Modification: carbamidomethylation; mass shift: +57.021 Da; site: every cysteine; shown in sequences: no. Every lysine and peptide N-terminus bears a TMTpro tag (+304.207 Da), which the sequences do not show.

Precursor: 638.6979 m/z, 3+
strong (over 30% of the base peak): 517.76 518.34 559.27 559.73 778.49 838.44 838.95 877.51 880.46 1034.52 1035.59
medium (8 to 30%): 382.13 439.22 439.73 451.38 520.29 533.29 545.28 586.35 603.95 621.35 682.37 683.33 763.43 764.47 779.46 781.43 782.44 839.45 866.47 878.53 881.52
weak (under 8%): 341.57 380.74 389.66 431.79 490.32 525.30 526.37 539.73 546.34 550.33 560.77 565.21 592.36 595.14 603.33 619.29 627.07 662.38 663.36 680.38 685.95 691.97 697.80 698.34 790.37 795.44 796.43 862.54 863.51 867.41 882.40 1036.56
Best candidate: IDFTVPAALHGELAR
Certainty: confident
Next best: nothing close
Modifications: only the fixed ones
Error: +1.2 ppm
Share of listed intensity explained: 31%
Protein match: Siderophore biosynthesis non-ribosomal peptide synthetase modules, Bacillibactin synthetase component F (KY5_0657c, A0A291Q2F5)
Position in protein: 2343-2357
Stretches of unproven order: I1-D2, P6-A7, G11-E12, L13-R15
Interpreted peaks:
* 517.76 = y10++
* 533.29 = b2
* 545.28 = y5
* 546.34 = y5 M+1
* 662.38 = b3-H2O
* 680.38 = b3
* 682.37 = y6
* 683.33 = y6 M+1
* 763.43 = b4-H2O
* 764.47 = b4-H2O M+1
* 778.49 = b12++
* 781.43 = b4
* 795.44 = y7
* 866.47 = y8
* 867.41 = y8 M+1
* 880.46 = b5
* 881.52 = b5 M+1
* 1034.52 = y10

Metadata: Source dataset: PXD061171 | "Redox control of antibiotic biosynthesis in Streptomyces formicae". Material from Streptomyces formicae was analysed. Recorded for this sample: material: whole-cell biomass; medium: SFM agar; time: 5 days growth. Protein cleavage by trypsin. The instrument in this experiment was Orbitrap Eclipse; ions were fragmented by CID. Fragment masses are of low resolution, good to about 0.5 m/z.